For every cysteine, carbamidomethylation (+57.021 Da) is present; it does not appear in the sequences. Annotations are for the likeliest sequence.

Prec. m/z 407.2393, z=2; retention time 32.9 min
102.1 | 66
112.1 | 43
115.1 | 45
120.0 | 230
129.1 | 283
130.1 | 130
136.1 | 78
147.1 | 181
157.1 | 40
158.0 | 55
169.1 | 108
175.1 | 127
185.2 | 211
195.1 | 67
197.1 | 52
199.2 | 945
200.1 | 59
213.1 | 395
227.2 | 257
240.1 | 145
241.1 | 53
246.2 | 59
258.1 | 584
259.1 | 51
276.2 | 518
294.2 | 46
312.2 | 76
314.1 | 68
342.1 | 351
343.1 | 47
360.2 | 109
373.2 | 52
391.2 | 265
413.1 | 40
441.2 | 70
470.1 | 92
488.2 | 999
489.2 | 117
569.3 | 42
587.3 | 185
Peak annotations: 147.1 (y1 +K), 276.2 (y2 +E), 391.2 (y3 +D), 488.2 (y4 +P), 587.3 (y5 +V), 294.2 (y5++), 227.2 (b2 +II), 129.1 (y1-H2O), 373.2 (y3-H2O), 569.3 (y5-H2O), 199.2 (a2), 489.2 (y4 iso1)
Putative peptide: IIVPDEK (secure)
Modifications: none | Theoretical neutral mass: 812.4644 Da | Error: -0.4 ppm | Backbone bonds with an ion: 5 of 6 | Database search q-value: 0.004 | Precursor neutral mass: 812.464 Da

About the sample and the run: The peptides result from digestion with trypsin. Dissociation method: HCD. Fragments were measured at unit resolution, so match them within 0.5 m/z.